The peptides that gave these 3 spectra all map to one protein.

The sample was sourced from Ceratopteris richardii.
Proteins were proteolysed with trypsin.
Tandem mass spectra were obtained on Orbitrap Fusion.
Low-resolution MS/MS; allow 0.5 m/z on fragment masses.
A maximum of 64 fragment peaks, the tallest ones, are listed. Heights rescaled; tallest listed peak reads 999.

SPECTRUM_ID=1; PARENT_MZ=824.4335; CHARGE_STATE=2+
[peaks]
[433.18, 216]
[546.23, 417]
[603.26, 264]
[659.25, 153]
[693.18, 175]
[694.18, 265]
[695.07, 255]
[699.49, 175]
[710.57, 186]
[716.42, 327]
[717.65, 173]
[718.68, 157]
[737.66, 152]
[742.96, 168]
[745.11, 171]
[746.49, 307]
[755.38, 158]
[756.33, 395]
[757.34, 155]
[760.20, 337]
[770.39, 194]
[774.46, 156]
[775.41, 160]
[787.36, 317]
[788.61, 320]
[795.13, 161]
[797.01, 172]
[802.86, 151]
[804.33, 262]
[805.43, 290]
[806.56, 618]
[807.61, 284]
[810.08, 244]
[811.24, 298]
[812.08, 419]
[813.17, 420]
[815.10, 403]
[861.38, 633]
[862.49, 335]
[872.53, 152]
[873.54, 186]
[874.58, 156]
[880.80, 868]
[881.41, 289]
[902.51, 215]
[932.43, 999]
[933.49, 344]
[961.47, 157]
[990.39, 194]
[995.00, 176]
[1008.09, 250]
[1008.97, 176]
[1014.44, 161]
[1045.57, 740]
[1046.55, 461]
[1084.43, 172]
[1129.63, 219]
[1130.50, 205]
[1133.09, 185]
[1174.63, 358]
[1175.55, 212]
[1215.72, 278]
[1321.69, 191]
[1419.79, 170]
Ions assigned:
y3+ +EER: 433.18
y4+ +L: 546.23
y5+ +I: 659.25
y6+ +S: 746.49
y7+ +D: 861.38
y8+ +A: 932.43
y9+ +I: 1045.57
y10+ +E: 1174.63
y11+ +F: 1321.69
b5+: 603.26
b6+ +I: 716.42
b7+ +A: 787.36
b8+ +D: 902.51
b11+ +SIL: 1215.72
b6-NH3+: 699.49
b7-NH3+: 770.39
precursor-H2O++: 815.10
y7+ iso1: 862.49
y8+ iso1: 933.49
y9+ iso1: 1046.55
y10+ iso1: 1175.55
Peptide candidates:
* VLNFEIADSILEER (0.99)

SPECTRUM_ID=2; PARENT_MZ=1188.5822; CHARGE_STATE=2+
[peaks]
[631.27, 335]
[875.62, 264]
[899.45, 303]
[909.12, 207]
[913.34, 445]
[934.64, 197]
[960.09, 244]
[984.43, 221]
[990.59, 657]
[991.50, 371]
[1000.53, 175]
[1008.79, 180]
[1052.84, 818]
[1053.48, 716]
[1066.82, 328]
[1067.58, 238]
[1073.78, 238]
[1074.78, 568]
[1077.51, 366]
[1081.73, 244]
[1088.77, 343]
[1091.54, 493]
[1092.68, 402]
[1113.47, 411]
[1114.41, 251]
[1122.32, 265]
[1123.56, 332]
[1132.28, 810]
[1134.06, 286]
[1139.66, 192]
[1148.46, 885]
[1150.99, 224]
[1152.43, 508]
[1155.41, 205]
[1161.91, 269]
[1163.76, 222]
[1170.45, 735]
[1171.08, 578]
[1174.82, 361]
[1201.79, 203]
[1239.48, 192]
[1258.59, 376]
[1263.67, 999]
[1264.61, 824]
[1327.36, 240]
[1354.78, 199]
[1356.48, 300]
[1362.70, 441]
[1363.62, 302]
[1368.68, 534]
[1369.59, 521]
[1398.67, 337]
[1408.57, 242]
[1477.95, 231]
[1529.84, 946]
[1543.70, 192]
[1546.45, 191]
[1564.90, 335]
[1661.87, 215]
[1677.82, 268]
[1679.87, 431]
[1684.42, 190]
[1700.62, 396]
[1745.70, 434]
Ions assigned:
y5+: 631.27
y7+ +LM: 875.62
y8+ +D: 990.59
y9+ +T: 1091.54
y11+ +AT: 1263.67
y12+ +V: 1362.70
y14+ +SD: 1564.90
y15+ +L: 1677.82
y20++: 1053.48
y21++ +A: 1088.77
y22++ +S: 1132.28
b10+: 899.45
b12+ +DV: 1113.47
b18+: 1745.70
y18-H2O++: 960.09
y8+ iso1: 991.50
y9+ iso1: 1092.68
b12+ iso1: 1114.41
y11+ iso1: 1264.61
y12+ iso1: 1363.62
Peptide candidates:
* (+42.01)-ASAPASGDLSDVATTDLMTELLR (0.99)

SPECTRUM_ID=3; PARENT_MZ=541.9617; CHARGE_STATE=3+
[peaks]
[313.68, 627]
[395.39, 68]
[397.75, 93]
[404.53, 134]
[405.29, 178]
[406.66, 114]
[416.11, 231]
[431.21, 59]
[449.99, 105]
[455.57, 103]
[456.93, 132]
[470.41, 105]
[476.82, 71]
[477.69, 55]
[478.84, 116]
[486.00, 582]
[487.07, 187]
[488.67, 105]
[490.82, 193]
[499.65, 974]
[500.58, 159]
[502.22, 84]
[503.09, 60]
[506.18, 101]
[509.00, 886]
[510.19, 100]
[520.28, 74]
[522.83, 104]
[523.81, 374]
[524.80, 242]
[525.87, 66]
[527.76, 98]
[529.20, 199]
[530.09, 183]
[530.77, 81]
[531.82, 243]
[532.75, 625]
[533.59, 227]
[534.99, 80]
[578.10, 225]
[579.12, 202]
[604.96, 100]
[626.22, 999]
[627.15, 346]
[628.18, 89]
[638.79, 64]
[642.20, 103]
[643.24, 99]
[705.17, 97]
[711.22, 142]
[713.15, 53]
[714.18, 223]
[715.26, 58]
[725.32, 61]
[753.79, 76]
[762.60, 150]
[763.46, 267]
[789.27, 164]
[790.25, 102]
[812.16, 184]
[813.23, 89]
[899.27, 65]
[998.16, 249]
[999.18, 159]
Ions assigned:
y3+ +IQR: 416.11
y4+ +L: 529.20
y5+ +P: 626.22
y5++: 313.68
y8++ +TGE: 456.93
y13++: 714.18
y14++ +P: 762.60
y14+++: 509.00
b7+: 711.22
b10+ +TGE: 998.16
b10++: 499.65
b12++ +PL: 604.96
b14++ +IQ: 725.32
y14-H2O++: 753.79
y7++ or b8++: 406.66
b8+ or y7+: 812.16
y5+ iso1: 627.15
b10+ iso1: 999.18
Peptide candidates:
* VPGKDDVTGEPLIQR (0.99)

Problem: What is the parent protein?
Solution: adenylate kinase (KP509_02G077600, A0A8T2VB30).

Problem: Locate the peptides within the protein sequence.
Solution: ASAPASGDLSDVATTDLMTELLR (2-24), VLNFEIADSILEER (143-156), VPGKDDVTGEPLIQR (179-193).

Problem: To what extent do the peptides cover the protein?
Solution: Coverage by residue: 52 of 246 (21%).